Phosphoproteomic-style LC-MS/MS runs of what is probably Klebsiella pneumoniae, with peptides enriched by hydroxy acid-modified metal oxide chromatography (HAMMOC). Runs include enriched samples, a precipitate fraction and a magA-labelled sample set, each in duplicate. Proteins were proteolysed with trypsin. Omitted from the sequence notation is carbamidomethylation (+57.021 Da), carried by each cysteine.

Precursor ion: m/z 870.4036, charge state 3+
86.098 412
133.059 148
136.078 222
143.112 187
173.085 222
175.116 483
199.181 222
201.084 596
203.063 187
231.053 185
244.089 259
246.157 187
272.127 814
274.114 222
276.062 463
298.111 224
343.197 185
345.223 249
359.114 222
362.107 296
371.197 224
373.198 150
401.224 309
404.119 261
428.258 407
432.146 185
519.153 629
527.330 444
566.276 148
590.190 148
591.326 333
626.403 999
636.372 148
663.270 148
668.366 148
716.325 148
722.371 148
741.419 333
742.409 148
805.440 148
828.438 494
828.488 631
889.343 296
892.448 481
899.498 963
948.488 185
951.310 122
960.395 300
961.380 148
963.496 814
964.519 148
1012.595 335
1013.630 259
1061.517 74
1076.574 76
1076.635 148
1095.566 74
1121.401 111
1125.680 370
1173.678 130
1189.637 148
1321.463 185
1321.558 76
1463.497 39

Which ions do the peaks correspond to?
175.116,y1
246.157,y2
345.223,y3
591.326,y5
805.440,y7
892.448,y8
963.496,y9
1076.574,y10
1189.637,y11
201.084,b2
272.127,b3
371.197,b4
889.343,b8
960.395,b9
1321.463,b12
428.258,y4-64
527.330,y5-64
626.403,y6-64
741.419,y7-64
899.498,y9-64
636.372,y12-17^2
343.197,a4
359.114,internal DQD
362.107,internal MDD
404.119,internal CDQ
519.153,internal CDQD
86.098,imm L/I

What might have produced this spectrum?
AEAVCDQDAMDDVILASDVVM[Oxidation]VAR
ID confidence: 0.99